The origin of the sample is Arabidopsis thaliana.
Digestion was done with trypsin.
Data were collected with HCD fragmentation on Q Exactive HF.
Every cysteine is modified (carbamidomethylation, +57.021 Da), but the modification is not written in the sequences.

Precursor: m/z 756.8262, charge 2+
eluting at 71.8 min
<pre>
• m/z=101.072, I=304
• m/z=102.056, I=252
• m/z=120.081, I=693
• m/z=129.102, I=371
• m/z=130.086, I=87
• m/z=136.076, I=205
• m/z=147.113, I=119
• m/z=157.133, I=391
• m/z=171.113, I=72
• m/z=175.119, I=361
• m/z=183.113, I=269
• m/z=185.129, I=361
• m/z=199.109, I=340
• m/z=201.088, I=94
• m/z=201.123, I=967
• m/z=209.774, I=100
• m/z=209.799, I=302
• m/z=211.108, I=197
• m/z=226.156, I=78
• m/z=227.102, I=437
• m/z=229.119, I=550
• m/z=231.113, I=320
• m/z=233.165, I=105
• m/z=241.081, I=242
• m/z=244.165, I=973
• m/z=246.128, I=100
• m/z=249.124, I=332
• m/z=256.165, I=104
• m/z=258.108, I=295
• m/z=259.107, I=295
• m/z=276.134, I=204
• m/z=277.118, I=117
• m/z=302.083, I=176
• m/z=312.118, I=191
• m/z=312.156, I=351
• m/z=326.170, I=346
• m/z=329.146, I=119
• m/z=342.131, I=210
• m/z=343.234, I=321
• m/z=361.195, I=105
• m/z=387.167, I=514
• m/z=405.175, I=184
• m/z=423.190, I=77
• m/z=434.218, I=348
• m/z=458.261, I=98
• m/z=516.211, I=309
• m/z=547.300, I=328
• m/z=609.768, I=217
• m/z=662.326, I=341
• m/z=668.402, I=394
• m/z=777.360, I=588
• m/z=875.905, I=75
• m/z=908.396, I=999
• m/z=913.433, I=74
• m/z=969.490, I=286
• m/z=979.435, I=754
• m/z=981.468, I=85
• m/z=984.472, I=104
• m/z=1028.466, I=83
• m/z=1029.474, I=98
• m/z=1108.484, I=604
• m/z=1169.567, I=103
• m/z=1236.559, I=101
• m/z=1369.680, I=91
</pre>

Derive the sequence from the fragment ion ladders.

A precursor at m/z 756.8262 with charge 2+ means a neutral mass of 1511.638 Da.

Series: y; read from: C-terminus; start: water plus a proton (19.018):
y1 175.119: +156.101 = R
y3 434.218: +259.099 = tentatively C(+57.02) + V, or M + Q, order unknown
y4 547.300: +113.082 = L/I
y5 662.326: +115.026 = D
y6 777.360: +115.034 = D
y7 908.396: +131.036 = M
y8 979.435: +71.039 = A
y9 1108.484: +129.049 = E
Subtract the last y ion from the whole peptide (MH+): 404.16 = a gap (residues unknown)

b series from the N-terminal end, starting value H+ (1.007):
b2 277.118: +276.111 = tentatively E + F, order unknown
b3 405.175: +128.057 = Q

Reading, N- to C-terminus: [gap 276.111]QEAMDDL[gap 259.099]R (unresolved stretches are given as masses). Each L may be isoleucine.

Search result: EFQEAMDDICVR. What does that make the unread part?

EF weighs 276.111, for the gap of 276.111.
C[Carbamidomethyl]V weighs 259.099, for the gap of 259.099.
Peptide mass: 1511.638 Da (calculated).

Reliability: 0.99
Annotation: 175.119 (y1), 434.218 (y3), 547.300 (y4), 662.326 (y5), 777.360 (y6), 908.396 (y7), 979.435 (y8), 1108.484 (y9), 277.118 (b2), 405.175 (b3), 609.768 (y10-H2O(2+)), 259.107 (b2-H2O), 387.167 (b3-H2O), 516.211 (b4-H2O), 102.056 (a1), 249.124 (a2), 201.088 (internal-EA), 258.108 (internal-QE), 276.134 (internal-FQ), 329.146 (internal-QEA), 101.072 (Q immonium), 120.081 (F immonium)
Another precursor seems to contribute: EVTPEVDKTVEEENPLDVPK/3 at m/z 756.38, with 147.113 (y1), 229.119 (b2), 244.165 (y2), 343.234 (y3), 458.261 (y4), 668.402 (y6), 1169.567 (y10), 1369.680 (y12)